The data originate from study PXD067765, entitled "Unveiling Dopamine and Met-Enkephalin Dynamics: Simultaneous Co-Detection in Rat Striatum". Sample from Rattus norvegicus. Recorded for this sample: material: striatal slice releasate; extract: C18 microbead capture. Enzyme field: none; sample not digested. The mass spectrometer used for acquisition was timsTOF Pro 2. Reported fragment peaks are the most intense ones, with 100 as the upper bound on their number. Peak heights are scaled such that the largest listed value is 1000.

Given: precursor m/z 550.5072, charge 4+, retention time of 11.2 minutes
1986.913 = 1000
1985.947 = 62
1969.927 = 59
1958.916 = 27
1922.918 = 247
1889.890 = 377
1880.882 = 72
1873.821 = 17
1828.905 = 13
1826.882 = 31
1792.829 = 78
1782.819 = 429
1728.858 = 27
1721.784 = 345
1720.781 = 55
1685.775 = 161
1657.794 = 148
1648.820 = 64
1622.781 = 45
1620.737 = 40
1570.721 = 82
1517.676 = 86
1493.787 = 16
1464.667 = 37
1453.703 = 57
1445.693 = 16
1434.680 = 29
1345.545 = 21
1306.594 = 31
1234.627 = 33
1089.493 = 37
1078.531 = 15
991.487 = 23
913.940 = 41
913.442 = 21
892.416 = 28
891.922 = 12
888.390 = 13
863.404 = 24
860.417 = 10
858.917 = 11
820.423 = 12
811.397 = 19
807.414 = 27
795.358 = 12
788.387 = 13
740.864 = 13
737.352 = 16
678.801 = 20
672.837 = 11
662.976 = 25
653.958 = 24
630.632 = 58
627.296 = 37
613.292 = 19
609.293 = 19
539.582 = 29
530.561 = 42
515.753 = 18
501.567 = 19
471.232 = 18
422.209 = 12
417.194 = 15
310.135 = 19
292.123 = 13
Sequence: DPPPAPM[Oxidation]QDRSPSPRHPDVS [0.99]
Elemental formula: C92H143N29O32S | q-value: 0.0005 | Source protein: Microtubule-associated protein 1B (Map1b, P15205) | Position in protein: 2192-2211 | Order not shown by the fragments: D1-P2, P6-D9, P12-S13, P14-H16, D18-S20
Ions assigned: y4 at 417.194; y7 at 807.414; y9 at 991.487; y10 at 1078.531; y11 at 1234.627; y15 at 1721.784; y16 at 1792.829; y17 at 1889.890; y17^3+ at 630.632; y18 at 1986.913; y18^3+ at 662.976; b3 at 310.135; b16 at 1782.819; b16^2+ at 891.922; b17^3+ at 627.296; y11-17^2+ at 609.293; y15-64 at 1657.794; y16-17^2+ at 888.390; y18-64 at 1922.918; y18-17 at 1969.927; b3-18 at 292.123